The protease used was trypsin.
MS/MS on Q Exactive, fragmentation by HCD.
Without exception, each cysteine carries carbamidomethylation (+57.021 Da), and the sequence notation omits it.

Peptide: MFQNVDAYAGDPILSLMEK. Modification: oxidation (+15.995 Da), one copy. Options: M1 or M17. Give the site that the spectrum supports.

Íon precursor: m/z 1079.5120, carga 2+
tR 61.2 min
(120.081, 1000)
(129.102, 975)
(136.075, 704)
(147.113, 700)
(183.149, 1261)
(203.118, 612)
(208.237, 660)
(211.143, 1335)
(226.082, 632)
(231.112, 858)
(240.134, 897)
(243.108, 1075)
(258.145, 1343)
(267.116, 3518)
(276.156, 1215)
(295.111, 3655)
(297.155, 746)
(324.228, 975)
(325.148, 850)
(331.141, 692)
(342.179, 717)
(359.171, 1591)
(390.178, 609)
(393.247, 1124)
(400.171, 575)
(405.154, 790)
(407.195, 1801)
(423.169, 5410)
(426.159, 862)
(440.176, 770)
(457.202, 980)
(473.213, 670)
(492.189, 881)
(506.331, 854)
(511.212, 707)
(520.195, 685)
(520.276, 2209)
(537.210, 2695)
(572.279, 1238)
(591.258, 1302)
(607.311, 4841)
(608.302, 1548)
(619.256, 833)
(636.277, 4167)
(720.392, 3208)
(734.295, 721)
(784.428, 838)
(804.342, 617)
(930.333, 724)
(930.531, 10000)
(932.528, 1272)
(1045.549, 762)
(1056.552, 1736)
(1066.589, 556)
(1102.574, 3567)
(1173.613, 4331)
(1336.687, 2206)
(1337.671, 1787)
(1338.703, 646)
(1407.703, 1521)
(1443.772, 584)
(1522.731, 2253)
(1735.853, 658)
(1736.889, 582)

The signal assigned to b3 at 423.169, y5 at 607.311 and y8 at 930.531 is compatible with M1 and not with M17. M1 bears the modification, and the peptide is M(+15.99)FQNVDAYAGDPILSLMEK.

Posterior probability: 0.99
Assignments: 120.081 (F immonium), 129.102 (y1-H2O), 136.075 (Y immonium), 147.113 (y1), 183.149 (internal PI-CO), 211.143 (internal PI), 231.112 (b2-CH4SO), 243.108 (internal QN), 258.145 (y2-H2O), 267.116 (a2), 276.156 (y2), 295.111 (b2), 324.228 (internal PIL), 342.179 (internal QNV), 359.171 (b3-CH4SO), 390.178 (internal FQN), 405.154 (b3-H2O), 407.195 (y3), 423.169 (b3), 457.202 (internal QNVD), 473.213 (b4-CH4SO), 520.276 (y4), 537.210 (b4), 572.279 (b5-CH4SO), 607.311 (y5), 619.256 (b5-NH3), 636.277 (b5), 720.392 (y6), 804.342 (b7-H2O), 930.531 (y8), 1045.549 (y9), 1102.574 (y10), 1173.613 (y11), 1336.687 (y12), 1407.703 (y13), 1522.731 (y14), 1735.853 (y16)